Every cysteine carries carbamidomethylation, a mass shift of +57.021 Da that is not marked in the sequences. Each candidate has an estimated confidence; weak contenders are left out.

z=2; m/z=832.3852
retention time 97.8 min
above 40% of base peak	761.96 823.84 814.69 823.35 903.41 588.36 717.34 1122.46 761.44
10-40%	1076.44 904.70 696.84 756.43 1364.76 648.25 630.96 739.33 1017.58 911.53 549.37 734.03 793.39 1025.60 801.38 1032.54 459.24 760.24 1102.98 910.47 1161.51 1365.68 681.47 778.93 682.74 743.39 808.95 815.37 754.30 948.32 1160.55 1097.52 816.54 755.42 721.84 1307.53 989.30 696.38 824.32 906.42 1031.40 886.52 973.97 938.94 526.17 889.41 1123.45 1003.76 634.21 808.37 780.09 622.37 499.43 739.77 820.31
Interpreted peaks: 459.24 = y4, 588.36 = y5 +E, 717.34 = y6 +E, 903.41 = y7 +W, 1031.40 = y8 +Q, 1160.55 = y9 +E, 1307.53 = y10 +F, 1364.76 = y11 +G, 739.33 = y12^2 +I, 761.44 = b7, 1076.44 = b9 +WE, 743.39 = b7-H2O, 823.84 = precursor-H2O^2, 1365.68 = y11 iso1
ID: GEIGFEQWEEGLNR
Confidence in the match: 0.99
Could also be: none close
Modified residues: none | Formula: C73H106N20O25 | Calculated mass: 1662.7638 Da | Mass error: -4.8 ppm | Protein match: Protein kinase domain-containing protein (AB1Y20_021331, A0AB34JIE0) | Species: Prymnesium parvum | Measured neutral mass: 1662.756 Da | Stretches of unproven order: G1-E2, G11-R14

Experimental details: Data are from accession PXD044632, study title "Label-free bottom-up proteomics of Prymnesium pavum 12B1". Source species: Prymnesium parvum. The sample: strain: 12B1; material: lyophilized cell pellet; extract: tryptic peptides (urea/SDS lysate). The peptides result from digestion with trypsin. Fragmentation by CID; spectra measured on Orbitrap Fusion. Expect fragment mass errors of up to 0.5 m/z.